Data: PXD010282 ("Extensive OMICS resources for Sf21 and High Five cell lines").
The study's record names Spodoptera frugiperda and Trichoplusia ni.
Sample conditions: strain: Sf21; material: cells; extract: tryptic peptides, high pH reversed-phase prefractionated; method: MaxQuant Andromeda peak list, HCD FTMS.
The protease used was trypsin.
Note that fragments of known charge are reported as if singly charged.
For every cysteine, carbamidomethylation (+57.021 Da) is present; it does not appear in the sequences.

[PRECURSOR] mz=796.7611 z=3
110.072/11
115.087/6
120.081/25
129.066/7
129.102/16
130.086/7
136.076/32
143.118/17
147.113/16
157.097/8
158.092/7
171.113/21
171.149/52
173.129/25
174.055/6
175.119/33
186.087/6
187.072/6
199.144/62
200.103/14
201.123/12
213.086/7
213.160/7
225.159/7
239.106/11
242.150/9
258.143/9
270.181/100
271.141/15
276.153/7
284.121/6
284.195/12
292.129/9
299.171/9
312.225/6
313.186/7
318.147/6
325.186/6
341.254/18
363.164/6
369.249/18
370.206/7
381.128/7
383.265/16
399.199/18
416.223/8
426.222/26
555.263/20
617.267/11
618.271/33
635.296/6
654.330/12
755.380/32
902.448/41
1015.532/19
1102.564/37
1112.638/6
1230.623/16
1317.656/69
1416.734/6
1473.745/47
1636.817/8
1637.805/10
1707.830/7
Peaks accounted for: 175.119: y1, 426.222: y4, 555.263: y5, 654.330: y6, 755.380: y7, 902.448: y8, 1015.532: y9, 1102.564: y10, 1230.623: y11, 1317.656: y12, 1416.734: y13, 1473.745: y14, 1636.817: y15, 1707.830: y16, 199.144: b2, 270.181: b3, 369.249: b4, 158.092: y1-NH3, 171.149: a2, 341.254: a4, 129.066: internal-GA, 129.102: internal-GV-CO, 143.118: internal-VA-CO, 157.097: internal-GV, 171.113: internal-VA, 173.129: internal-SL-CO, 187.072: internal-EG, 200.103: internal-GAA, 201.123: internal-SL, 213.160: internal-VL, 242.150: internal-LGA, 271.141: internal-GAAA, 284.195: internal-AVL, 292.129: internal-AYG, 313.186: internal-LGAA, 363.164: internal-AAYG, 383.265: internal-VAVL, 110.072: H immonium, 120.081: F immonium, 136.076: Y immonium
Hits:
1) VVAVLGAAAYGVSQSLFTVEGGHR 99%
Elemental formula: C107H170N30O32 | Monoisotopic mass: 2387.2597 Da | Mass error: +0.7 ppm | Bond coverage: 17 of 23 | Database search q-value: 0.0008 | Measured neutral mass: 2387.261 Da | Residues whose order the peaks leave open: L5-A8, G21-H23